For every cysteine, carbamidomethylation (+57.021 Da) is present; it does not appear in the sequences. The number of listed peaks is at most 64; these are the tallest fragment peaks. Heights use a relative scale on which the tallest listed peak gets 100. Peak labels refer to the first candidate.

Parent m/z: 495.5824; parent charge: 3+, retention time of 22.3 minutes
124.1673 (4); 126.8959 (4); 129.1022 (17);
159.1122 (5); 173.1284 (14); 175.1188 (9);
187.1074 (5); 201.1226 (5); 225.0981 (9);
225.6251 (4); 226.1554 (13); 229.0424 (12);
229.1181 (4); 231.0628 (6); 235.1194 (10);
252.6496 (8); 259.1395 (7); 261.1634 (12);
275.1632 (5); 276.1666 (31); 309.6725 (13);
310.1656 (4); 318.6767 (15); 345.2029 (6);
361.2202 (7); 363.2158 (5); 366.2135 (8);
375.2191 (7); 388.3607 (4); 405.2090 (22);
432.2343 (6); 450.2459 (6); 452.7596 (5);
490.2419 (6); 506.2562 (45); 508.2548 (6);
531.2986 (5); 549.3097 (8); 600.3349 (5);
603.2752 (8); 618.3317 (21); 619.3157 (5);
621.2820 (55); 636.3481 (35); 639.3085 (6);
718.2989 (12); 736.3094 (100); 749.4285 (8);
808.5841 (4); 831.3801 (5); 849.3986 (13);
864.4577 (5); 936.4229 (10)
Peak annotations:
ion	m/z
internal SV-28	159.11
internal SL-28	173.13
y1	175.12
internal SV	187.11
internal SL	201.12
internal HS	225.10
b4^2+	225.63
b2	226.16
internal LN[+0.9840]	229.12
internal N[+0.9840]D	231.06
internal PH	235.12
y2-17	259.14
b5^2+	275.16
y2	276.17
b6-18^2+	309.67
b6-17^2+	310.17
b6^2+	318.68
b3-18	345.20
b3	363.22
b7-18^2+	366.21
b7^2+	375.22
y3	405.21
b4-18	432.23
b4	450.25
b9^2+	490.24
y4	506.26
internal PHSVS	508.25
b5-18	531.30
b5	549.31
y5-18	603.28
b6-18	618.33
b6-17	619.32
y5	621.28
b6	636.35
y6-18	718.30
y6	736.31
b7	749.43
y7-18	831.38
y7	849.40
b8	864.46
y8	936.42
Top candidate: KPHSVSLN[+0.9840]DTETR 99%
Mods: deamidation on N8
Calculated mass: 1483.7267 Da
Mass error: -0.9 ppm
Protein's organism: Homo sapiens
Measured neutral mass: 1483.725 Da
Order not shown by the fragments: K1-P2

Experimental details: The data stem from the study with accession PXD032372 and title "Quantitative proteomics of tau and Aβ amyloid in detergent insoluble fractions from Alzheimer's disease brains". The sample was sourced from Homo sapiens. The sample: material: frontal cortex; clinical group: Alzheimer's disease. Proteins were subjected to digestion with Lys-N. Acquisition: HCD on Orbitrap Eclipse.